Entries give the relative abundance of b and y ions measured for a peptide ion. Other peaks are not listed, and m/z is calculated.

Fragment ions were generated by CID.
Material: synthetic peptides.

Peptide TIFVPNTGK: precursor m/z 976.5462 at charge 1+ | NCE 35
[305.182,30] [y_3]
[362.207,40] [b_3]
[419.225,20] [y_4]
[461.276,30] [b_4]
[516.278,999] [y_5]
[615.346,110] [y_6]
[762.414,180] [y_7]
[773.419,10] [b_7]
[830.441,60] [b_8]

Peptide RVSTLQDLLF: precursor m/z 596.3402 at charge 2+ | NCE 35
[279.170,80] [y_2]
[343.209,10] [b_3]
[400.717,20] [b_7^2]
[444.257,10] [b_4]
[457.259,370] [b_8^2]
[507.281,10] [y_4]
[513.801,999] [b_9^2]
[557.341,20] [b_5]
[635.340,10] [y_5]
[685.399,40] [b_6]
[800.426,50] [b_7]
[913.510,290] [b_8]
[1026.594,80] [b_9]

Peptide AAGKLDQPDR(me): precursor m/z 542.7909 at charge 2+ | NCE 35
[189.135,210] [y_1]
[221.145,10] [b_5^2]
[278.658,10] [b_6^2]
[304.162,40] [y_2]
[322.654,20] [y_5^2]
[328.198,200] [b_4]
[379.196,10] [y_6^2]
[391.214,60] [b_8^2]
[401.214,430] [y_3]
[441.282,400] [b_5]
[443.243,180] [y_7^2]
[448.727,40] [b_9^2]
[471.754,749] [y_8^2]
[507.272,330] [y_9^2]
[529.273,859] [y_4]
[556.309,599] [b_6]
[644.300,879] [y_5]
[684.367,230] [b_7]
[757.384,999] [y_6]
[781.420,40] [b_8]
[885.479,20] [y_7]
[896.447,380] [b_9]
[942.500,90] [y_8]

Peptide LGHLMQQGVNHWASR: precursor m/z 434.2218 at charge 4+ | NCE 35
[175.119,13] [y_1]
[260.137,38] [y_4^2]
[262.151,89] [y_2]
[276.652,51] [b_5^2]
[308.172,63] [b_3]
[328.667,51] [y_5^2]
[333.188,164] [y_3]
[340.681,215] [b_6^2]
[352.177,51] [y_9^3]
[385.688,190] [y_6^2]
[394.864,114] [y_10^3]
[404.710,240] [b_7^2]
[405.873,114] [b_11^3]
[421.256,126] [b_4]
[463.733,999] [y_8^2]
[467.900,63] [b_12^3]
[476.238,25] [y_12^3]
[491.579,25] [b_13^3]
[519.267,822] [y_4]
[521.925,25] [y_13^3]
[527.763,379] [y_9^2]
[539.777,13] [b_10^2]
[540.932,139] [y_14^3]
[552.296,101] [b_5]
[591.792,126] [y_10^2]
[608.306,76] [b_11^2]
[656.326,25] [y_5]
[680.355,89] [b_6]
[770.369,13] [y_6]

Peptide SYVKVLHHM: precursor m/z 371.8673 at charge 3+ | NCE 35
[150.058,20] [y_1]
[212.592,10] [y_3^2]
[251.103,120] [b_2]
[269.134,20] [y_4^2]
[287.117,30] [y_2]
[318.668,20] [y_5^2]
[350.171,70] [b_3]
[382.715,70] [y_6^2]
[424.176,60] [y_3]
[432.250,999] [y_7^2]
[482.772,80] [b_8^2]
[513.781,130] [y_8^2]
[537.260,20] [y_4]
[577.334,40] [b_5]
[636.329,70] [y_5]

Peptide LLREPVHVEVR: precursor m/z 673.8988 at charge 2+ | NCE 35
[227.175,74] [b_2]
[274.187,691] [y_2]
[320.182,11] [y_5^2]
[369.716,42] [y_6^2]
[383.277,223] [b_3]
[403.230,96] [y_3]
[418.243,53] [y_7^2]
[423.253,223] [b_7^2]
[472.787,159] [b_8^2]
[502.298,170] [y_4]
[512.319,276] [b_4]
[537.309,351] [b_9^2]
[560.815,234] [y_9^2]
[586.843,319] [b_10^2]
[609.372,680] [b_5]
[617.357,308] [y_10^2]
[639.357,330] [y_5]
[708.440,149] [b_6]
[738.426,53] [y_6]
[835.478,755] [y_7]
[845.499,191] [b_7]
[944.568,298] [b_8]
[964.521,276] [y_8]
[1073.610,999] [b_9]
[1172.679,255] [b_10]

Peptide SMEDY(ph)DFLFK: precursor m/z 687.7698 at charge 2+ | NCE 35
[219.080,90] [b_2]
[294.181,160] [y_2]
[348.122,100] [b_3]
[407.265,70] [y_3]
[456.699,20] [y_6^2]
[463.149,50] [b_4]
[514.212,40] [y_7^2]
[554.334,110] [y_4]
[578.734,709] [y_8^2]
[644.254,440] [y_9^2]
[669.361,999] [y_5]
[706.179,40] [b_5]
[821.206,70] [b_6]
[912.390,260] [y_6]
[968.274,50] [b_7]
[1027.417,659] [y_7]
[1081.358,110] [b_8]
[1156.460,440] [y_8]
[1228.427,130] [b_9]

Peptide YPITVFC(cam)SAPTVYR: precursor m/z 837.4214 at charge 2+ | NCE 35
[261.123,30] [b_2]
[338.182,40] [y_2]
[374.207,50] [b_3]
[437.251,10] [y_3]
[475.255,50] [b_4]
[538.298,10] [y_4]
[574.324,90] [b_5]
[635.351,410] [y_5]
[706.388,170] [y_6]
[707.363,60] [y_12^2]
[721.392,60] [b_6]
[755.890,140] [y_13^2]
[793.420,280] [y_7]
[881.423,30] [b_7]
[953.451,420] [y_8]
[968.455,20] [b_8]
[1039.492,90] [b_9]
[1100.519,999] [y_9]
[1199.588,250] [y_10]
[1300.635,410] [y_11]
[1336.661,20] [b_12]
[1413.719,80] [y_12]
[1499.724,10] [b_13]

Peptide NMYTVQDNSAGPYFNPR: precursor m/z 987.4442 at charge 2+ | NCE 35
[386.215,210] [y_3]
[409.154,80] [b_3]
[510.202,50] [b_4]
[533.283,180] [y_4]
[609.270,50] [b_5]
[683.313,10] [y_12^2]
[696.346,20] [y_5]
[732.847,20] [y_13^2]
[737.329,60] [b_6]
[783.371,50] [y_14^2]
[793.399,509] [y_6]
[850.421,999] [y_7]
[852.356,120] [b_7]
[864.902,220] [y_15^2]
[921.458,370] [y_8]
[930.423,50] [y_16^2]
[966.399,50] [b_8]
[1008.490,200] [y_9]
[1053.431,160] [b_9]
[1122.533,200] [y_10]
[1124.468,200] [b_10]
[1181.489,180] [b_11]
[1237.560,320] [y_11]
[1278.542,10] [b_12]
[1365.618,529] [y_12]
[1441.605,110] [b_13]
[1464.687,140] [y_13]
[1565.734,200] [y_14]
[1588.674,310] [b_14]
[1702.717,370] [b_15]
[1728.798,20] [y_15]
[1799.769,20] [b_16]